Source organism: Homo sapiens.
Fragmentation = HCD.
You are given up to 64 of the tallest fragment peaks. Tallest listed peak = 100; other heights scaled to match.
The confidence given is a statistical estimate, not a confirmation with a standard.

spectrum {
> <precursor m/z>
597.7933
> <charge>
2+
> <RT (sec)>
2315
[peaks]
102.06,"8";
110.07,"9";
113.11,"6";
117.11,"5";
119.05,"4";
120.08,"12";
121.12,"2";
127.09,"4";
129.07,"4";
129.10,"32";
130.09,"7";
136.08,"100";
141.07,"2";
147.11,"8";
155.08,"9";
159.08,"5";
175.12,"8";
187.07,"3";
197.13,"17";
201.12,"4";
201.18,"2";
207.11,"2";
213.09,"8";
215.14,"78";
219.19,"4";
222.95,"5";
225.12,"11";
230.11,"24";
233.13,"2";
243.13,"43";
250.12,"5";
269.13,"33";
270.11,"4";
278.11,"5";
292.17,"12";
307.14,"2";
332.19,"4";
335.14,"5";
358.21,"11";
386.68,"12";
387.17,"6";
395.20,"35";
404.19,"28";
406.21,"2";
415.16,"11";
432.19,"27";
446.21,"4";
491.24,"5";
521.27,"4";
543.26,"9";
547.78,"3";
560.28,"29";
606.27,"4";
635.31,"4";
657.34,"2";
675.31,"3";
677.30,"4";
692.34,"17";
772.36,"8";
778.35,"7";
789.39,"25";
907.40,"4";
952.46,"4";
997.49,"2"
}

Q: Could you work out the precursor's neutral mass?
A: A neutral mass of 1193.572 Da follows from (m/z − 1.00728) × 2.

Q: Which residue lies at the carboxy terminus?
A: N, that is, asparagine.

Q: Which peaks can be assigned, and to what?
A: 102.06 (a(1)) | 127.09 (PG-CO internal) | 136.08 (immonium Y) | 155.08 (PG internal) | 213.09 (y(2)-NH3) | 215.14 (a(2)) | 225.12 (b(2)-H2O) | 230.11 (y(2)) | 243.13 (b(2)) | 250.12 (NY-CO internal) | 269.13 (PGN internal) | 278.11 (NY internal) | 292.17 (YK internal) | 335.14 (GNY internal) | 358.21 (y(3)) | 386.68 (y(7)-NH3(2+)) | 395.20 (y(7)(2+)) | 406.21 (NYK internal) | 432.19 (YPGN internal) | 521.27 (y(4)) | 560.28 (PGNYK internal) | 635.31 (y(5)) | 657.34 (PGNYKP internal) | 675.31 (y(6)-NH3) | 692.34 (y(6)) | 772.36 (y(7)-NH3) | 789.39 (y(7)) | 952.46 (y(8))

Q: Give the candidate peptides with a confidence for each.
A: ELYPGNYKPN
Confidence: 0.99

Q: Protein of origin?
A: NAD-dependent protein deacetylase sirtuin-3, mitochondrial (SIRT3, Q9NTG7), residues 198 to 207.

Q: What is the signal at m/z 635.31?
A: m/z 635.31 is identified as y(5), representing the last 5 residues (NYKPN), charge 1+.

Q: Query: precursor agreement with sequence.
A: Expected m/z 597.7931; deviation +0.3 ppm.